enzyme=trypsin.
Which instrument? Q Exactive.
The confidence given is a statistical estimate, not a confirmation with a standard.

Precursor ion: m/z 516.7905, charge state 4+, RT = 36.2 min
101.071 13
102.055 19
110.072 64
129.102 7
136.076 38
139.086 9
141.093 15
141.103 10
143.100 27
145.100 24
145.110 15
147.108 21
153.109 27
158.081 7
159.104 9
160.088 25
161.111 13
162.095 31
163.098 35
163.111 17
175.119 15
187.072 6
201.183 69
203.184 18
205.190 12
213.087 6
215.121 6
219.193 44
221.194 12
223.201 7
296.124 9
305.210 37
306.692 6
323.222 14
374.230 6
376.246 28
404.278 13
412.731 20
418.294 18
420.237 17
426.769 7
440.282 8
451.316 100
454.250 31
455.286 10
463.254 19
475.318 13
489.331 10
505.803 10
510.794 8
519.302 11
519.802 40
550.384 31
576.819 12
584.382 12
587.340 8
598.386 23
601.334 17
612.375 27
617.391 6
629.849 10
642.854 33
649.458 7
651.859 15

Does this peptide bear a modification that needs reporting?
Yes, modified as follows: an iTRAQ 8-plex tag on the N-terminus and an iTRAQ 8-plex tag on K13.

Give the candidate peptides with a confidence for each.
[+304.2054]-LGHPDTLNQGEFK[+304.2054]
Reliability: 99%

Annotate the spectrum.
451.316 (y1), 598.386 (y2), 418.294 (b1), 475.318 (b2), 612.375 (b3), 306.692 (b3^2), 412.731 (b5^2), 463.254 (b6^2), 519.802 (b7^2), 576.819 (b8^2), 454.250 (b6-H2O^2), 510.794 (b7-H2O^2), 584.382 (a3), 101.071 (immonium Q), 102.055 (immonium E), 110.072 (immonium H), 305.210 (whole tag)